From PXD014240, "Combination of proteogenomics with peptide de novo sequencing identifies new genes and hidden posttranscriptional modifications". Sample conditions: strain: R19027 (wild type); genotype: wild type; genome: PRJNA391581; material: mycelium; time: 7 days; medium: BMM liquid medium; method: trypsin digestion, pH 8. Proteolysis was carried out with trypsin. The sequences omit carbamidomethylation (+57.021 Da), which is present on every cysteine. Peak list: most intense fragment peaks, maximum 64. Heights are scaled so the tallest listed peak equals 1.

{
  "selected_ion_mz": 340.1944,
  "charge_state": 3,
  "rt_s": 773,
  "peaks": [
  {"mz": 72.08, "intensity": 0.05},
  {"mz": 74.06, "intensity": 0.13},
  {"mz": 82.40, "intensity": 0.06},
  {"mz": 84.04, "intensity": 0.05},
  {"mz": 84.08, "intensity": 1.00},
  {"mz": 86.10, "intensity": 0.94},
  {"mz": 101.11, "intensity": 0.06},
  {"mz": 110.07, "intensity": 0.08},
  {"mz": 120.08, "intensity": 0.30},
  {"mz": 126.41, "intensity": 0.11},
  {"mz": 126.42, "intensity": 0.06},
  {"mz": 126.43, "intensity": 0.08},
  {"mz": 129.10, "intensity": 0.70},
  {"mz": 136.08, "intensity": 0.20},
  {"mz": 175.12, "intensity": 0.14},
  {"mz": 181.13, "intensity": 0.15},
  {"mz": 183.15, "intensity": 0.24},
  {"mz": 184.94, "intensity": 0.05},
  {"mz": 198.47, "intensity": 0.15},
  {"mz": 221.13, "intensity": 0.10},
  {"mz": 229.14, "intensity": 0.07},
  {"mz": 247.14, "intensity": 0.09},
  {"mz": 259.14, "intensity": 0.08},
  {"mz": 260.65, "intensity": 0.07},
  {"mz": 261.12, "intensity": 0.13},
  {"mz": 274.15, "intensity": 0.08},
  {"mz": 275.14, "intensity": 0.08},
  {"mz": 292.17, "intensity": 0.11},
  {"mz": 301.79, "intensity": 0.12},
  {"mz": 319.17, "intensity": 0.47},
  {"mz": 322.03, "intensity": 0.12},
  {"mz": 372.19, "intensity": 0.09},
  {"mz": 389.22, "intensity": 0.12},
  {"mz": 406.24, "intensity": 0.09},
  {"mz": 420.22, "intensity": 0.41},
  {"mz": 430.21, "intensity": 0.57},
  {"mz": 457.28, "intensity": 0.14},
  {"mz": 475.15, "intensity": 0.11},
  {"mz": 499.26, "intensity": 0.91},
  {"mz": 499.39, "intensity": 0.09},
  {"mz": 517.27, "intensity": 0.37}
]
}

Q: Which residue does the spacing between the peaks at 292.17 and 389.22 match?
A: Between the peaks lies a gap of 97.05, matching proline (P), for which the residue mass is 97.05.

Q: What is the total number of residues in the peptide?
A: A total of 9 residues.

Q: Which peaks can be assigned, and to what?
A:
- y1, 175.12
- y3, 319.17
- y4, 420.22
- y5, 517.27
- y5^2, 259.14
- b2, 292.17
- b3, 389.22
- y5-18, 499.26
- b2-18, 274.15
- b2-17, 275.14
- b3-17, 372.19
- a1, 101.11
- internal YP, 261.12
- Imm-T, 74.06
- Imm-K-17, 84.08
- Imm-L/I, 86.10
- Imm-Y, 136.08

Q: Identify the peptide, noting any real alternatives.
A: KYPIPTSGR
P(correct): 0.99

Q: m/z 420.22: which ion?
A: The identity of the m/z 420.22 peak is y4: the last 4 residues (TSGR), charge 1+.

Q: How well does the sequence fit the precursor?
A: The m/z should be 340.1942 in theory, so the error is +0.6 ppm.

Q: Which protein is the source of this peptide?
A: Peroxisomal hydratase-dehydrogenase-epimerase (SMACR_09269, A0A8S8ZHD1), residues 702 to 710.